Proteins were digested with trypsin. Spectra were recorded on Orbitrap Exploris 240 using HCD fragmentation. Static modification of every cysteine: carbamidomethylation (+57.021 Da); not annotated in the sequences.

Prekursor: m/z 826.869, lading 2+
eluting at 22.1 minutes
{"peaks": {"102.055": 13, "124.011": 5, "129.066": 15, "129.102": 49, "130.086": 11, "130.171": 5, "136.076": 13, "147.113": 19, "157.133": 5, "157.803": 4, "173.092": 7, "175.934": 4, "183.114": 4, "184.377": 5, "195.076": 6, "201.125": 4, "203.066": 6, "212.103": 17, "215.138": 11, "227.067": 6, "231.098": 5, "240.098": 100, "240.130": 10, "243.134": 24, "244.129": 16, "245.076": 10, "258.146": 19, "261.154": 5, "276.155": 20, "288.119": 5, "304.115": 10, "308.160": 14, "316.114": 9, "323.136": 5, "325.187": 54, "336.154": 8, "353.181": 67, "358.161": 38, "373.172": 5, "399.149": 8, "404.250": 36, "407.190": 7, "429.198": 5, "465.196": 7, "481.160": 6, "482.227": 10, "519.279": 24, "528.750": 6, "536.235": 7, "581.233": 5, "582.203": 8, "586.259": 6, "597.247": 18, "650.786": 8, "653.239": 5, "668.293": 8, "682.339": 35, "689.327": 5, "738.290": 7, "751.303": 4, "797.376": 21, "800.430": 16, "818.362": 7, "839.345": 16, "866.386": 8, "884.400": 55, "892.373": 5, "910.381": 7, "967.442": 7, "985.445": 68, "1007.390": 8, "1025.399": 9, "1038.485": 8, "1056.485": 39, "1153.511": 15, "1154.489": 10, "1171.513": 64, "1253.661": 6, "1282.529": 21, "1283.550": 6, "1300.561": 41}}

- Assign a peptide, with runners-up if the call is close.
    [-17.0265]-QQIEDATSDYDKEK | 99%

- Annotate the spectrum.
  imm E 102.055
y1-H2O+ 129.102
y1-NH3+ 130.086
imm Y 136.076
y1+ 147.113
internal AT 173.092
internal SD 203.066
a2+ 212.103
internal IE-CO 215.138
internal ED-H2O 227.067
b2+ 240.098
internal IE 243.134
internal DK 244.129
internal ED 245.076
y2-H2O+ 258.146
y2+ 276.155
internal DAT 288.119
internal TSD 304.115
internal EDA 316.114
a3+ 325.187
b3-NH3+ 336.154
b3+ 353.181
internal IED 358.161
internal DKE 373.172
y3+ 404.250
internal YDK 407.190
internal IEDA 429.198
b4-NH3+ 465.196
internal SDYD 481.160
b4+ 482.227
y4+ 519.279
y9++ 528.750
internal YDKE 536.235
y10++ 586.259
b5+ 597.247
y11++ 650.786
b6+ 668.293
y5+ 682.339
y6+ 797.376
p-NH3++ 818.362
b8-NH3+ 839.345
y7-H2O+ 866.386
y7+ 884.400
y8-H2O+ 967.442
y8+ 985.445
y9-H2O+ 1038.485
y9+ 1056.485
y10-H2O+ 1153.511
y10-NH3+ 1154.489
y10+ 1171.513
y11-H2O+ 1282.529
y11-NH3+ 1283.550
y11+ 1300.561

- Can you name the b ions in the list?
  b2, b3, b4, b5 and b6.